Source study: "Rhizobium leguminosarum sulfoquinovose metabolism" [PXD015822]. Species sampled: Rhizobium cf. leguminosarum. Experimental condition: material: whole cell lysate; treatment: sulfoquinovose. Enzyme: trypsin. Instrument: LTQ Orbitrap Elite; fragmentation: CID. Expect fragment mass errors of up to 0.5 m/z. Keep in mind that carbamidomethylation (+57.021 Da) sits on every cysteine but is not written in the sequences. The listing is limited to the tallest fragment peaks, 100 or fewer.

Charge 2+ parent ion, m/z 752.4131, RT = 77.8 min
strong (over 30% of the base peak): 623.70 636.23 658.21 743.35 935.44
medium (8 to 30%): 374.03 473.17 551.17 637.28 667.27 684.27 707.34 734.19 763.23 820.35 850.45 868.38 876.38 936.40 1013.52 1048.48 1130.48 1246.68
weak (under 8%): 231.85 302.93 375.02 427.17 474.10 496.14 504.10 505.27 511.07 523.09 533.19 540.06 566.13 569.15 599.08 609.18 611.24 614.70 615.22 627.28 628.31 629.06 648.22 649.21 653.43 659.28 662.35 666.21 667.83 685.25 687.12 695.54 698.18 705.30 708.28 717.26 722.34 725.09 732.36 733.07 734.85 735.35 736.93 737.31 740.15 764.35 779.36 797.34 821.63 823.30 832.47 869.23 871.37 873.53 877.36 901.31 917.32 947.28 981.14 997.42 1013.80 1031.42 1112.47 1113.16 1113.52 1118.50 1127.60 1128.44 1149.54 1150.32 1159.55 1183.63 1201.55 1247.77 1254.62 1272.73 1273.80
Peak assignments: 374.03 is y4 | 473.17 is y5 +V | 636.23 is y6 +Y | 707.34 is y7 +A | 820.35 is y8 +L | 935.44 is y9 +D | 1048.48 is y10 +L | 1149.54 is y11 +T | 1246.68 is y12 +P | 623.70 is y12++ | 569.15 is b6 | 684.27 is b7 +D | 797.34 is b8 +L | 868.38 is b9 +A | 1130.48 is b11 +YV | 1201.55 is b12 +A | 1272.73 is b13 +A | 658.21 is y13-H2O++ | 551.17 is b6-H2O | 666.21 is b7-H2O | 779.36 is b8-H2O | 850.45 is b9-H2O | 1013.52 is b10-H2O | 1112.47 is b11-H2O | 1183.63 is b12-H2O | 1254.62 is b13-H2O | 667.27 is y13++ or b7-NH3 | 743.35 is p-H2O++ | 375.02 is y4 iso1 | 474.10 is y5 iso1 | 637.28 is y6 iso1 | 685.25 is b7 iso1 | 708.28 is y7 iso1 | 869.23 is b9 iso1 | 936.40 is y9 iso1 | 1247.77 is y12 iso1 | 1273.80 is b13 iso1
Best match: LGSPTLDLAYVAAGR
Estimated probability: 99%
Alternative assignments: -
Monoisotopic mass: 1502.8093 Da
Mass error: +1.6 ppm